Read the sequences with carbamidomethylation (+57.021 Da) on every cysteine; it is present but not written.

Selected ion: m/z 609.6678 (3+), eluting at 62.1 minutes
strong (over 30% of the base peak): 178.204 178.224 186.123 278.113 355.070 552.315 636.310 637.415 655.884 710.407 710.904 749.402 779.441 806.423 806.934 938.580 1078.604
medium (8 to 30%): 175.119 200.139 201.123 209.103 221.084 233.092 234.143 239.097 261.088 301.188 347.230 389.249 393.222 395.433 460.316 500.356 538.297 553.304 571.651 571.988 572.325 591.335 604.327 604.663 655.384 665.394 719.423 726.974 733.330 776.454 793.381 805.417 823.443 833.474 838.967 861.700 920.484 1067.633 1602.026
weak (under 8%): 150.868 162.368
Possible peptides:
1) HAALQDIGK[+114.0429]NIYTIR - 99%
Modified residues: a diglycine remnant of ubiquitin on K9 | Elemental formula: C80H131N25O24 | Calculated mass: 1825.9799 Da | Error: +0.9 ppm | Matched intensity: 31% | From protein: RNA-binding protein NOB1 (NOB1, Q9ULX3) | Position in protein: 17-31 | Measured neutral mass: 1825.982 Da | Residues whose order the peaks leave open: H1-A2, A3-L4, Q5-D6, T13-I14
Peak annotations:
  175.119 y1
  186.123 y3-H2O 2+
  209.103 b2
  389.249 y3
  393.222 b4
  552.315 y4
  636.310 b6
  665.394 y5
  749.402 b7
  779.441 y6
  806.423 b8
  1078.604 y8

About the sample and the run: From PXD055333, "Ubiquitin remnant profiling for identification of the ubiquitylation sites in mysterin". The material is from Homo sapiens. The sample: strain: HEK293T; material: cells; genotype: mysterin ATPase mutant (K2426A/K2775A) overexpression; extract: K-ε-GG ubiquitin remnant peptide enrichment. For digestion, trypsin was used. Spectra were recorded on Orbitrap Fusion Lumos using HCD fragmentation.